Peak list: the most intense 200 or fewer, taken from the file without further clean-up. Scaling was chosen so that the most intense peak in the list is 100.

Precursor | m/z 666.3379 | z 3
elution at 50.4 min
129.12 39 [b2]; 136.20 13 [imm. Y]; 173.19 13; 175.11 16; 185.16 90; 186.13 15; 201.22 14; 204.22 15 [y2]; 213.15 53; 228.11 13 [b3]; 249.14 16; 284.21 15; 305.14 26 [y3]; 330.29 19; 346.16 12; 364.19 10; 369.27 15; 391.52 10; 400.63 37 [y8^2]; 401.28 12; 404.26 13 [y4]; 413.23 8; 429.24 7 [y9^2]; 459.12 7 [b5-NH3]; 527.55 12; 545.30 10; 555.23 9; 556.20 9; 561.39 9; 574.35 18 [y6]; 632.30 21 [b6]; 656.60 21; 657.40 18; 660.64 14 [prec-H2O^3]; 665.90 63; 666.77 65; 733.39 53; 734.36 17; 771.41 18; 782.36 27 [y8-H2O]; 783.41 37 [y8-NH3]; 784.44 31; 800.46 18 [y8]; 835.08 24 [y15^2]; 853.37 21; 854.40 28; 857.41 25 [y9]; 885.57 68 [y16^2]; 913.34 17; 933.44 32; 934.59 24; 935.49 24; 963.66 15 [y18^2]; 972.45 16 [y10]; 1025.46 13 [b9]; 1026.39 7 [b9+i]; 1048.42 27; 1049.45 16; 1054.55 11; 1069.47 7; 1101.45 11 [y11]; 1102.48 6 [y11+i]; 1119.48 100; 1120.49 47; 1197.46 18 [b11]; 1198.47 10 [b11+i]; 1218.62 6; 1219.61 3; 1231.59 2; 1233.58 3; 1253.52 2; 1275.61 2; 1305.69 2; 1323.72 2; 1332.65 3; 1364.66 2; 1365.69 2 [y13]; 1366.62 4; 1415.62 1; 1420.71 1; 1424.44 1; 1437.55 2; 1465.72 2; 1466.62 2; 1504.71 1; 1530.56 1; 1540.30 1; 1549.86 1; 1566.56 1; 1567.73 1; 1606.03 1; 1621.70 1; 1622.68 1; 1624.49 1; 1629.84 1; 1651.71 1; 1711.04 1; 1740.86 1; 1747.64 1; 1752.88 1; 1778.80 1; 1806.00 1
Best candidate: AGVTFRYTEN(+0.98)GPEGLVTGK
Match confidence: 99%
Elemental formula: C88H137N23O30 | Mass error: +0.9 ppm | Explained intensity: 33% | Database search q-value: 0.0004 | Neutral mass: 1995.992 Da | Residues whose order the peaks leave open: F5-R6, Y7-T8, P12-E13, G14-L15, G18-K19

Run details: enzyme=trypsin. Setup: Orbitrap Fusion, HCD. Fragment masses are of low resolution, good to about 0.5 m/z.